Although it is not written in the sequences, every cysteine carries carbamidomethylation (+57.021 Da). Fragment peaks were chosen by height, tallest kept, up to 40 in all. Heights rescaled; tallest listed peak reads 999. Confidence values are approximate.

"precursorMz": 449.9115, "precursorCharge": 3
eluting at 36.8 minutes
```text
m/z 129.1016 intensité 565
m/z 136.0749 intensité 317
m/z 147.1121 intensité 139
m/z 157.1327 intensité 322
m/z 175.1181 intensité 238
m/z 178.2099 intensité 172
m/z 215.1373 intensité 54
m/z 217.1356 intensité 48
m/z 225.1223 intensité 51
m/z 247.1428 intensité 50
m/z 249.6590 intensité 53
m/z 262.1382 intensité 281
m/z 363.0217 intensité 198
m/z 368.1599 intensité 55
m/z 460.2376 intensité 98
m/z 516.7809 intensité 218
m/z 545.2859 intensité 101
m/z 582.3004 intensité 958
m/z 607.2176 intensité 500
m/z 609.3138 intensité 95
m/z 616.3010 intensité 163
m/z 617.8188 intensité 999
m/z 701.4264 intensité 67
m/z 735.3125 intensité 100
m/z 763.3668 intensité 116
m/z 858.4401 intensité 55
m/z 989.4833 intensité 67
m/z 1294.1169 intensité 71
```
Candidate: LAMIRFPATGDR
Match probability: 99%
Other possibilities: none
Elemental formula: C59H98N18O16S; Calculated mass: 1346.7129 Da; Intensity explained: 51%; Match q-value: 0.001; Species: Mycolicibacterium smegmatis; Measured neutral mass: 1346.713 Da
What each peak is: a2 157.1327, y1 175.1181, y8^2 460.2376, y9^2 516.7809, y10^2 582.3004, y6 616.3010, y11^2 617.8188, y7 763.3668

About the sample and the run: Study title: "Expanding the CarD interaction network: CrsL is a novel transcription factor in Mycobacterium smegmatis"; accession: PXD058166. Sample source (organism): Mycolicibacterium smegmatis. Sample conditions: material: cells; genotype: CarD-FLAG; treatment: anhydrotetracycline induction; dose: 1 ng/mL anhydrotetracycline; time: stationary phase (24 h); medium: Middlebrook 7H9 with 0.2% glycerol and 0.05% Tween 80; extract: anti-FLAG immunoprecipitation eluate. Proteolysis: trypsin. Instrument: Orbitrap Fusion Lumos, HCD.